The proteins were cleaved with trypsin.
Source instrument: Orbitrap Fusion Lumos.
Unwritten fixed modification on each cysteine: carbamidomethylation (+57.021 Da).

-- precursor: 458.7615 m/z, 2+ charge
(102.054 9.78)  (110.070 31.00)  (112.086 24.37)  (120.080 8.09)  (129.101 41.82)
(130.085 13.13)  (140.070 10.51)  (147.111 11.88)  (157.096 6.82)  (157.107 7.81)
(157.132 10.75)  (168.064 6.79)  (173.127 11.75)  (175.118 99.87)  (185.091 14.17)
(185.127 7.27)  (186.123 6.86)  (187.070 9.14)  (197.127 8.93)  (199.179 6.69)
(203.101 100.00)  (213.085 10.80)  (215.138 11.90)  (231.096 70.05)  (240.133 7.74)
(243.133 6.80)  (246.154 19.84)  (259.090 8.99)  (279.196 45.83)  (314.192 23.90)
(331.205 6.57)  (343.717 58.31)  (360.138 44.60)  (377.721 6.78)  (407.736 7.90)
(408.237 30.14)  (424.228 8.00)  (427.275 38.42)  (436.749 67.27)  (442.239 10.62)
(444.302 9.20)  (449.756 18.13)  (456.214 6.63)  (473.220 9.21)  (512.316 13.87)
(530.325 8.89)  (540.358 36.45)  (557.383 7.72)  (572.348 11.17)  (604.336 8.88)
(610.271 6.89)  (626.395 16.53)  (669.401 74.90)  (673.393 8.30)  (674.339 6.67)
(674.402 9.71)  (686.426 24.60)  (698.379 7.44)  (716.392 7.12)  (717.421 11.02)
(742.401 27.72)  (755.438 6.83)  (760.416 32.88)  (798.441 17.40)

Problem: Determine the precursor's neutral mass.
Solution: 915.508 Da, which is the difference m/z − 1.00728 multiplied by 2.

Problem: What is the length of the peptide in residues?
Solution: Length: 7 residues.

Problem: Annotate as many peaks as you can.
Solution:
y1 175.118
y3 444.302
y4 557.383
y4++ 279.196
y5 686.426
y5++ 343.717
y6++ 408.237
b2 231.096
b3 360.138
b4 473.220
b6 742.401
y1-H2O 157.107
y2-NH3 314.192
y3-NH3 427.275
y4-NH3 540.358
y5-NH3 669.401
y6-NH3 798.441
b2-H2O 213.085
a2 203.101
precursor-H2O++ 449.756
internal EL-CO 215.138
internal EL 243.133
internal EE 259.090
internal ELIR 512.316
immonium E 102.054
immonium R-NH3 112.086

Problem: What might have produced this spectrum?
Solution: TEELIRR
How sure: firm, 99%

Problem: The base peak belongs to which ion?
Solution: You are looking at a2 at m/z 203.101, which corresponds to the first 2 residues (TE), charge 1+, minus CO.

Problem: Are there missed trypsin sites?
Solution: The sequence shows 1: after R6.